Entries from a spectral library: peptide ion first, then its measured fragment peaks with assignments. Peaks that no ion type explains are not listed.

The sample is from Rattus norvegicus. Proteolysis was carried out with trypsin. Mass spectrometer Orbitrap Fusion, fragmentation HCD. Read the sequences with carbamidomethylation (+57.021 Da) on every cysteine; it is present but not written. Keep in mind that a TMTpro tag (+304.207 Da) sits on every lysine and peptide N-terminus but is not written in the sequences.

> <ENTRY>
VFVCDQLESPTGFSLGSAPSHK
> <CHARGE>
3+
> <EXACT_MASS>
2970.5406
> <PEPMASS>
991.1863
120.081	0.144 <imm. F>,
256.130	0.121 <int(PTG)>,
294.693	0.105 <y2(2+)>,
305.215	0.284 <intact tag>,
376.289	0.164 <a1>,
386.736	0.111 <y4(2+)>,
404.283	0.466 <b1>,
451.320	1.000 <y1>,
494.280	0.121 <y7(2+)>,
551.351	0.334 <b2>,
588.379	0.108 <y2>,
650.420	0.403 <b3>,
772.464	0.588 <y4>,
795.435	0.110 <y13(2+)>,
810.450	0.150 <b4>,
843.500	0.166 <y5>,
925.477	0.206 <b5>,
930.530	0.101 <y6>,
987.555	0.297 <y7>,
1053.535	0.368 <b6>,
1166.617	0.150 <b7>,
1295.666	0.230 <b8>,
1382.694	0.204 <b9>
ID confidence: 99%